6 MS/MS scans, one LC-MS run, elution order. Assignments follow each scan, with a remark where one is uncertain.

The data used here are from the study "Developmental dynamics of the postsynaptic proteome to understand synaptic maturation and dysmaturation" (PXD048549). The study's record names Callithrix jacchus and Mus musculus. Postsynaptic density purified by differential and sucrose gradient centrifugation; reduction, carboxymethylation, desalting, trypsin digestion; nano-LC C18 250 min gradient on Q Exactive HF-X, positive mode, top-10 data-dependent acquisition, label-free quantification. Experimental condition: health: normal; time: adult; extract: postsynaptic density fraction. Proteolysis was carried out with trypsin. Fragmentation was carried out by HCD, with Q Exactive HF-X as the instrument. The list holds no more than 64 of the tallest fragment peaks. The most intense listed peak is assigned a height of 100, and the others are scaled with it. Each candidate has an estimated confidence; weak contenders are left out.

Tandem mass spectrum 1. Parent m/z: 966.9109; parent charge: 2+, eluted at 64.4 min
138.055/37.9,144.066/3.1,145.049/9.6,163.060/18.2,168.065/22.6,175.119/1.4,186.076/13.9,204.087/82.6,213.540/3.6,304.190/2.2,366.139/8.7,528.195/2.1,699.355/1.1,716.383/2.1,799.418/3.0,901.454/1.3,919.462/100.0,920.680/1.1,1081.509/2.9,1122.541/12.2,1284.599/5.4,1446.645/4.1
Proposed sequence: no reliable match

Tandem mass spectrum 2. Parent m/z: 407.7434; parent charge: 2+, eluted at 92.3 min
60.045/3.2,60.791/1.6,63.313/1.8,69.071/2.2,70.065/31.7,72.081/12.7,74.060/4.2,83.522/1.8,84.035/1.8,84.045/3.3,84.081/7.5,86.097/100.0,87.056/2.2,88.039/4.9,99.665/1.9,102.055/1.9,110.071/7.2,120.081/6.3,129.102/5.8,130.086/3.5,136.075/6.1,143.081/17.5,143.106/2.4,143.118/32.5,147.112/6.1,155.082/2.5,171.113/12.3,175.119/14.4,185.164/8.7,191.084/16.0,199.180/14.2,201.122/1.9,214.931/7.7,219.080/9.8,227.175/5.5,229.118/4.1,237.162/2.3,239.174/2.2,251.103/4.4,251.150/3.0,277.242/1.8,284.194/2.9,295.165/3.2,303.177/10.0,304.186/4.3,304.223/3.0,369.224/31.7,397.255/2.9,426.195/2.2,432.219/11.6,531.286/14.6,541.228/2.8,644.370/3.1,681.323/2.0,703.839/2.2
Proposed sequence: GLLVEQR, 0.70
What each peak is: 72.08 [V immonium], 84.05 [E-H2O immonium], 86.10 [L/I immonium], 102.06 [E immonium], 143.12 [a2], 171.11 [b2], 175.12 [y1], 199.18 [LL-CO internal], 201.12 [VE-CO internal], 227.18 [LL internal], 229.12 [VE internal], 284.19 [b3], 303.18 [y2], 432.22 [y3], 531.29 [y4], 644.37 [y5]

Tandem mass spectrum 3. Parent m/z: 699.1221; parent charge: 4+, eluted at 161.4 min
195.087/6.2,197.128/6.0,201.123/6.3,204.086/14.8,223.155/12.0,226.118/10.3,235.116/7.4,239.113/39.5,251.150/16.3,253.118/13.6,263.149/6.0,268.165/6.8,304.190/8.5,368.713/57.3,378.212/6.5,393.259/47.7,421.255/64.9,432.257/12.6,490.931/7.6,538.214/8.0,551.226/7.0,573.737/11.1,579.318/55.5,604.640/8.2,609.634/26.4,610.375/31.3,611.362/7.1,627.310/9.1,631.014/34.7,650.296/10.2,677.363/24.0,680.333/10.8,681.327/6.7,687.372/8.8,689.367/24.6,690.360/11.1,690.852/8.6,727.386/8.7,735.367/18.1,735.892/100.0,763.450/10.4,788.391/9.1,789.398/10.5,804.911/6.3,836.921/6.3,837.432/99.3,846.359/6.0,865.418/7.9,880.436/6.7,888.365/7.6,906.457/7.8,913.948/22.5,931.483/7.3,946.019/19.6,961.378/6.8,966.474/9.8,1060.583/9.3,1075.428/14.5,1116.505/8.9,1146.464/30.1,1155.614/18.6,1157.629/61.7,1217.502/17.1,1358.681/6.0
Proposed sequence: GSAPVASQPAGKPQPGPTTATGPQPAGLPR, 0.30
What each peak is: 610.38 [y6], 680.33 [b8-H2O], 681.33 [b8-NH3], 687.37 [b15++]

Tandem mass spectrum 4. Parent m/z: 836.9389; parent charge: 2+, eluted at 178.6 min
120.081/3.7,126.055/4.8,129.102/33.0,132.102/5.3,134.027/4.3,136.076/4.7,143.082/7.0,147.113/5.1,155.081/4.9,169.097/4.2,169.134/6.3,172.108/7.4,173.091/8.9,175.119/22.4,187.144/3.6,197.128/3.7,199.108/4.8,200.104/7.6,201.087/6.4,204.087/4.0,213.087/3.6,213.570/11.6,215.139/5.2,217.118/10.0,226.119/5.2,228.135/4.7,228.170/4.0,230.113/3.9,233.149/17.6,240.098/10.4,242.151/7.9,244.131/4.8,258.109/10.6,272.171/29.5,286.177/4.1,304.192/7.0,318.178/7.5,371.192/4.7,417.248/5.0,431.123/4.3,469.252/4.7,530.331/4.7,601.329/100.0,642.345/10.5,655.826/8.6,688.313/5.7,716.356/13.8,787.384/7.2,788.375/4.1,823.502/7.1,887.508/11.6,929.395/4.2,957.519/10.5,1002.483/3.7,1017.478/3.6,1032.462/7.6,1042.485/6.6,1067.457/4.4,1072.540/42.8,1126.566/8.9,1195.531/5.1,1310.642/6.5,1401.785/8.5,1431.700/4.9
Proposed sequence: unassigned

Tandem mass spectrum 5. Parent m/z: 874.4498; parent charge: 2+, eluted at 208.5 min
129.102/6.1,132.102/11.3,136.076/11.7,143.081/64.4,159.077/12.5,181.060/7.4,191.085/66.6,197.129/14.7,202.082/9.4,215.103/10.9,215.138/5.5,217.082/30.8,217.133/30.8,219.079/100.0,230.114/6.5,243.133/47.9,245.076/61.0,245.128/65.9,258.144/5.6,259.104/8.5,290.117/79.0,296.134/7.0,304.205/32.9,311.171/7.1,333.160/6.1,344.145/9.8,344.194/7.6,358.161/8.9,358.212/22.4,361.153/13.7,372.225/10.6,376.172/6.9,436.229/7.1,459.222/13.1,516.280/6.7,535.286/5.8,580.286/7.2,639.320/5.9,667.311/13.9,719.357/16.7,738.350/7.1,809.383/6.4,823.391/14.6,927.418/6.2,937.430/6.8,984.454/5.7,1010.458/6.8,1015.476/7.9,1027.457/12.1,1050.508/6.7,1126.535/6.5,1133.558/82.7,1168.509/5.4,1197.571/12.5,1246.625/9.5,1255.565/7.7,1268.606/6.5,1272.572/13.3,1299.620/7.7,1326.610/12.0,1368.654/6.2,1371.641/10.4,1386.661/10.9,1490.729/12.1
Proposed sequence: SAVPFLPVNPEYSATR, 0.55
What each peak is: 136.08 [Y immonium], 159.08 [b2], 258.14 [b3], 823.39 [y7], 937.43 [y8], 1133.56 [y10], 1246.63 [y11]
Likely co-fragmented peptide: SMAASGNLGHTPFVDEL (2+), giving 132.10 [y1], 219.08 [b2], 290.12 [b3], 361.15 [b4], 376.17 [y3], 719.36 [y6], 1027.46 [b11]

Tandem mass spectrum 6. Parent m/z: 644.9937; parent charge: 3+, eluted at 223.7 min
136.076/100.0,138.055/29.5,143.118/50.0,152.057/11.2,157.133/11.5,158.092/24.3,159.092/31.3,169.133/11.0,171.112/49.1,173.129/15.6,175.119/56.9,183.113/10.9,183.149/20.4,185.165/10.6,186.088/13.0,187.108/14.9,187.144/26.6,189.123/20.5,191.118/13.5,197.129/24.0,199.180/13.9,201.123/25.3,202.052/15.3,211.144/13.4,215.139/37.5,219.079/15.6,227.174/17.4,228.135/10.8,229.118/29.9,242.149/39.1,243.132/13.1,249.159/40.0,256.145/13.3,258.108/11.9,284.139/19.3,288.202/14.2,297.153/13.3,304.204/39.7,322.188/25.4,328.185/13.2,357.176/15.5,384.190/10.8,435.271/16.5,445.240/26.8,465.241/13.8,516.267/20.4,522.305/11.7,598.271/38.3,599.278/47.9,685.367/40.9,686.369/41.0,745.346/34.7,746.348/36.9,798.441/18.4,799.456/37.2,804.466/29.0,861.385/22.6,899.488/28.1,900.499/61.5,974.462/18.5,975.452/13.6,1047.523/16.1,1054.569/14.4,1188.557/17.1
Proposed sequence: YLQEVINVLETDGHFR, 0.50
What each peak is: 136.08 [Y immonium], 158.09 [y1-NH3], 175.12 [y1], 249.16 [a2], 322.19 [y2], 516.27 [y4], 861.39 [y7], 974.46 [y8]